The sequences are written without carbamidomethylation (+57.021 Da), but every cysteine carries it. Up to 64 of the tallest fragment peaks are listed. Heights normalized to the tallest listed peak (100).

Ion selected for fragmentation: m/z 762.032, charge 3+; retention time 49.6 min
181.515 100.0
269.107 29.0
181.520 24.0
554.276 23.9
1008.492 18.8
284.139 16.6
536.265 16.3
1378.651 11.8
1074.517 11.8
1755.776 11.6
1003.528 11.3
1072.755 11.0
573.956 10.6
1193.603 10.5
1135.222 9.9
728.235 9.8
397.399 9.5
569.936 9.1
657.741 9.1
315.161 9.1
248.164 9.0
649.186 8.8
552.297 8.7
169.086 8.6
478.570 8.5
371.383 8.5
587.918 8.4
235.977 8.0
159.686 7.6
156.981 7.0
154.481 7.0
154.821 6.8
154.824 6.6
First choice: HMALTPWADEEEIEEEVKK
How sure: toss-up
Precursor neutral mass: 2283.074 Da
Assignments: 269.107 b2; 554.276 b5; 1008.492 y17^2; 536.265 b5-H2O; 1003.528 y8

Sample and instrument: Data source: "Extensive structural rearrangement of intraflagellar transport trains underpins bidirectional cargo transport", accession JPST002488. The biological source of the sample is Chlamydomonas reinhardtii. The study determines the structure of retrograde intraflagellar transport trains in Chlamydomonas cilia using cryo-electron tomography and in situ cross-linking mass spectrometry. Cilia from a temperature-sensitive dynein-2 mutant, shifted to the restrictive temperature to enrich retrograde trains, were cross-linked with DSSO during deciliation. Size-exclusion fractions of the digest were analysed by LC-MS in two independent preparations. Experimental condition: strain: CC-4422 (dhc1b-3, mt+); genotype: dhc1b-3 temperature-sensitive dynein-2 heavy chain mutant; material: cilia; treatment: 34 °C for 10 hours, in situ DSSO cross-linking; medium: Tris-acetate-phosphate (TAP); extract: DSSO cross-linked peptides, size exclusion chromatography fraction; fraction: SEC C4. Proteins were proteolysed with trypsin. MS/MS acquired on Orbitrap Eclipse.